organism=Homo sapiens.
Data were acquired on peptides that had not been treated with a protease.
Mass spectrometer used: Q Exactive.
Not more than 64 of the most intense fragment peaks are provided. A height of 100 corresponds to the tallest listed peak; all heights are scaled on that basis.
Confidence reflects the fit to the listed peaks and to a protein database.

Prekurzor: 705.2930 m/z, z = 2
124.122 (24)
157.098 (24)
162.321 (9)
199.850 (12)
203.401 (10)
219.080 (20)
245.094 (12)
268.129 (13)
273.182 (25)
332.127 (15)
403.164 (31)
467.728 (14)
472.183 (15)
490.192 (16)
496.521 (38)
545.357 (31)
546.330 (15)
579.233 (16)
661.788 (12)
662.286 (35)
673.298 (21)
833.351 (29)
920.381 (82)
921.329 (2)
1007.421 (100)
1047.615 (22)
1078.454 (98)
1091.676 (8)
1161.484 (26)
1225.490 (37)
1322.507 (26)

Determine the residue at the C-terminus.
F, phenylalanine.

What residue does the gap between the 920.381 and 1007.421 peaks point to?
The interval measures 87.040 and matches serine (S), residue mass 87.032.

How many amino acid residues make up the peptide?
Its length is 14 residues.

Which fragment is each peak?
{"y6": 662.286, "y8": 833.351, "y9": 920.381, "y10": 1007.421, "y11": 1078.454, "y12": 1225.490, "y13++": 661.788, "b3": 332.127, "b4": 403.164, "b5": 490.192, "b12++": 579.233, "y12-CH4SO": 1161.484, "b3-CH4SO": 268.129, "b5-H2O": 472.183, "a2": 157.098, "int M(ox)A": 219.080, "int PM(ox)": 245.094}

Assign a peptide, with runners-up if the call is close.
SPM(ox)ASSGNTGNHSF (confidence 0.99)

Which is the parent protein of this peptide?
Nuclear receptor coactivator 3 (NCOA3, Q9Y6Q9), residues 505 to 518.

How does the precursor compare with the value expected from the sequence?
m/z (calc) = 705.2911; error = +2.6 ppm.

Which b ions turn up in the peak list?
b3, b4, b5 and b12.